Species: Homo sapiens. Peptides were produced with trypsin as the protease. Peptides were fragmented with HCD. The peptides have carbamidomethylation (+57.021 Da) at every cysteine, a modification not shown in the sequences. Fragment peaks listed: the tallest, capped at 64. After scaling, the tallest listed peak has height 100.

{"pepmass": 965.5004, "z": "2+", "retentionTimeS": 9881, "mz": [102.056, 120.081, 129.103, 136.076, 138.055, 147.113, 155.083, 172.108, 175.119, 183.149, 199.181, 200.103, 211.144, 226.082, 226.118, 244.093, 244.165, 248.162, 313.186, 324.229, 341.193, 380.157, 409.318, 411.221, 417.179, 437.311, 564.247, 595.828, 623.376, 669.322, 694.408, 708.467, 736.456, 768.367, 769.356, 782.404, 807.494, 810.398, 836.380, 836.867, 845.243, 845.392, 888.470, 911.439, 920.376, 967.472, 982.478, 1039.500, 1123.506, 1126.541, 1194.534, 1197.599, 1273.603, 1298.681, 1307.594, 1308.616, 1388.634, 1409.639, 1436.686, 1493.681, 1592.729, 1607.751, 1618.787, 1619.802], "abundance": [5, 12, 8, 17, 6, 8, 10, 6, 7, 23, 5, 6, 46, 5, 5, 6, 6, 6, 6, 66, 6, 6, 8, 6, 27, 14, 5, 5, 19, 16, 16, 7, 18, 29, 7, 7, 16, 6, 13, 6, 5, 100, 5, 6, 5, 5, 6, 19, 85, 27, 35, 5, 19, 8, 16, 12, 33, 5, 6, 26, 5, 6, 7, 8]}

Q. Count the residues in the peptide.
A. 18 residues.

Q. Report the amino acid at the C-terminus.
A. The residue is lysine (K).

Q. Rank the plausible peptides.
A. PLLIGELAPEEPSQDHGK (near certain, 99%)

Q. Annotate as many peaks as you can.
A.
102.056,Imm-E
129.103,y1-H2O+
147.113,y1+
183.149,a2+
211.144,b2+
244.093,int QD
324.229,b3+
341.193,y3+
409.318,a4+
411.221,int ELAP
437.311,b4+
623.376,b6+
708.467,a7+
736.456,b7+
768.367,y7+
807.494,b8+
1123.506,y10+
1194.534,y11+
1436.686,y13+
1493.681,y14+

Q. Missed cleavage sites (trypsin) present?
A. None.

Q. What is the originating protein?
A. Acyl-CoA 6-desaturase (FADS2, O95864), residues 88 to 105.